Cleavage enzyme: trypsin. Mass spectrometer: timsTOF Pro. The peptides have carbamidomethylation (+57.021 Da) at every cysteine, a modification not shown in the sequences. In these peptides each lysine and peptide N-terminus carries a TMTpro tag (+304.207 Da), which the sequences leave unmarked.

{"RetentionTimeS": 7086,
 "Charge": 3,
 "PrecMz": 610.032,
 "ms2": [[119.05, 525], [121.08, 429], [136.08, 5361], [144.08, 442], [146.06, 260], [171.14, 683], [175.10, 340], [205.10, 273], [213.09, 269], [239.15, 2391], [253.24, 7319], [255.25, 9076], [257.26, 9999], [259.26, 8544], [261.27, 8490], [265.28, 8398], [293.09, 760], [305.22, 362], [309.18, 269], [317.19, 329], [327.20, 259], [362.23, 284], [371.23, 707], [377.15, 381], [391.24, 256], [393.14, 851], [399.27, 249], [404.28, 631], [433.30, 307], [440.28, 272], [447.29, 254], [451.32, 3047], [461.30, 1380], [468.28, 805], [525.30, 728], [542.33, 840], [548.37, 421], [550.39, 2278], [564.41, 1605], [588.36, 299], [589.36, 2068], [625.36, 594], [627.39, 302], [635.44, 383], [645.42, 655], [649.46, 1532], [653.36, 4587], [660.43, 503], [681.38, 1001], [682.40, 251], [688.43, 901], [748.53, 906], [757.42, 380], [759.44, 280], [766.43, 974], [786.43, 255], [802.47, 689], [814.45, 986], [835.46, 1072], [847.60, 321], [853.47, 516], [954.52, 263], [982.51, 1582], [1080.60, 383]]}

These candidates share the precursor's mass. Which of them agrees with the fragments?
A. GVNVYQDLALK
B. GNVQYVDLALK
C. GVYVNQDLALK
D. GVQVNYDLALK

D, sequence GVQVNYDLALK.

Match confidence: 99%
Annotated peaks: y1 at 451.32; y2 at 564.41; y3 at 635.44; y4 at 748.53; b1 at 362.23; b2 at 461.30; b3 at 589.36; b4 at 688.43; b5 at 802.47; a4 at 660.43; Imm-Y at 136.08